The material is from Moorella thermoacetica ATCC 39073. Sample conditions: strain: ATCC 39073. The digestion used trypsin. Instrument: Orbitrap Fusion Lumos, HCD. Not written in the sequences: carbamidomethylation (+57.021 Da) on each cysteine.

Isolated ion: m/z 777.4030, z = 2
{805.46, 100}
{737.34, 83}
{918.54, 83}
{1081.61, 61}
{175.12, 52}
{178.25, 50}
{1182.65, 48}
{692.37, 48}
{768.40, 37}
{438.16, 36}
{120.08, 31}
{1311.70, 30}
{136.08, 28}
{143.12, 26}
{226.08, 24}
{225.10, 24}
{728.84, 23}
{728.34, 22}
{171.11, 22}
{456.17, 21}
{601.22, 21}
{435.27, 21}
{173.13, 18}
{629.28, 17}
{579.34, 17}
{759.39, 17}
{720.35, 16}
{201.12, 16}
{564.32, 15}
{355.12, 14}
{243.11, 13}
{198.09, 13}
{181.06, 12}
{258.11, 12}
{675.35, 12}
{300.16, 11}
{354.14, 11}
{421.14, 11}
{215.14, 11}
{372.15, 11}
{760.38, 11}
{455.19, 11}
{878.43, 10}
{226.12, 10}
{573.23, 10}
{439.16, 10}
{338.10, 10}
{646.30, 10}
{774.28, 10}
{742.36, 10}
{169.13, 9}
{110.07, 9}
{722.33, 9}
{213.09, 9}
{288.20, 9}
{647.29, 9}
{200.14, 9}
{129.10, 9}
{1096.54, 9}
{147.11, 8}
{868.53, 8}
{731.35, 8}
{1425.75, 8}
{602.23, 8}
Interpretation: QNETYIIQEFIR
Reliability: 0.99
PTMs: none
Elemental formula: C70H108N18O22
Calculated monoisotopic mass: 1552.7886 Da
Mass error: +1.9 ppm
Backbone bonds with an ion: 11 of 11
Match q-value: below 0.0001
Species: Moorella thermoacetica
Precursor neutral mass: 1552.791 Da
Residues the ladder does not order: none
Explained peaks:
F immonium 120.08
Y immonium 136.08
y1 175.12
b2-H2O 225.10
b2-NH3 226.08
b2 243.11
int QE 258.11
y2 288.20
b3-H2O 354.14
b3-NH3 355.12
b3 372.15
y3 435.27
b4-H2O 455.19
b4-NH3 456.17
y4 564.32
y5-NH3 675.35
y5 692.37
precursor-H2O++ 768.40
y6 805.46
y7 918.54
y8 1081.61
y9 1182.65
y10 1311.70
y11 1425.75